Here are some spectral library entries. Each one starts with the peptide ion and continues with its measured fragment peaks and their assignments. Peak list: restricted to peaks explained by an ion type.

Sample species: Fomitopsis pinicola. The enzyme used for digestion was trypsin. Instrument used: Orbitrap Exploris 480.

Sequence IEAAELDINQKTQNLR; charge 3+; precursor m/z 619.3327
  175.119[44%] y1
  215.139[100%] a2
  243.135[72%] b2
  272.124[29%] EAA internal
  429.201[20%] AELD internal
  631.350[27%] y5
  671.880[22%] y11++
  672.383[24%] y11++ isotope
  736.400[25%] y12++
  759.444[25%] y6
  807.440[46%] y14++
  1001.556[43%] y8
  1229.673[37%] y10
Confidence: 0.99

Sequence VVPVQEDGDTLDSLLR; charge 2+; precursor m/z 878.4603
  175.119[81%] y1
  199.144[42%] b2
  488.320[81%] y4
  817.492[45%] y7
  989.521[49%] y9
  1104.546[87%] y10
  1233.603[92%] y11
  1361.670[100%] y12
Confidence: 0.99

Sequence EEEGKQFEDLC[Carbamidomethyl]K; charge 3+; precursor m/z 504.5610
  120.081[91%] immonium F
  129.102[100%] y1-H2O
  130.086[19%] y1-NH3
  133.043[29%] immonium C(cam)
  147.113[28%] y1
  231.099[26%] a2
  241.082[52%] b2-H2O
  307.143[49%] y2
  420.228[26%] y3
  535.255[47%] y4
  646.287[17%] y5-H2O
  664.295[29%] y5
  683.303[25%] b6-H2O
  811.367[27%] y6
  922.407[18%] y7-NH3
Confidence: 0.99